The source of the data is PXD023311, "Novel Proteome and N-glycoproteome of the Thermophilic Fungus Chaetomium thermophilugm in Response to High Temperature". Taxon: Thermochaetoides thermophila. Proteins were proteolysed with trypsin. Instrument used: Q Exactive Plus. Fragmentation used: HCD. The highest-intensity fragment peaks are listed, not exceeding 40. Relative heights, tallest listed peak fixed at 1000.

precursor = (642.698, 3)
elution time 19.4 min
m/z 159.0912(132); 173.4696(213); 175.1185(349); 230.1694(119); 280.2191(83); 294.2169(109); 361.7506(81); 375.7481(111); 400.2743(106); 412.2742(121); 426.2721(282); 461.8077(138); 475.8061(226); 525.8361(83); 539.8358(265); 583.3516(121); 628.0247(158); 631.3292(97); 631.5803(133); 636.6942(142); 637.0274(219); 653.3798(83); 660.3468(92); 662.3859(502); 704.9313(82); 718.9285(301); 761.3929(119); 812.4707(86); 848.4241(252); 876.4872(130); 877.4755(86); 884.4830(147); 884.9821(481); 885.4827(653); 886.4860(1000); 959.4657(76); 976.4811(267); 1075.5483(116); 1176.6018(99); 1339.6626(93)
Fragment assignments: 175.1185 [y1 +R] | 660.3468 [y5] | 761.3929 [y6 +T] | 848.4241 [y7 +S] | 976.4811 [y8 +Q] | 1075.5483 [y9 +V] | 1176.6018 [y10 +T] | 1339.6626 [y11 +Y] | 294.2169 [b1^2 +(+229.16)-K(+229.16)] | 375.7481 [b2^2 +Y] | 426.2721 [b3^2 +T] | 475.8061 [b4^2 +V] | 539.8358 [b5^2 +Q] | 583.3516 [b6^2 +S] | 662.3859 [b8^2 +TG] | 718.9285 [b9^2 +I] | 876.4872 [b11^2 +WE] | 653.3798 [b8-18^2] | 636.6942 [p-18^3] | 637.0274 [p-17^3] | 159.0912 [W immonium] | 230.1694 [intact tag]
ID: (+229.16)-K(+229.16)YTVQSTGIWER, probability 99%
Calculated mass: 1925.0776 Da; Matched intensity: 52%; Backbone bonds with an ion: 10 of 11; From protein: NADH-ubiquinone oxidoreductase-like protein (CTHT_0063510, G0SEF0); Organism: Chaetomium thermophilum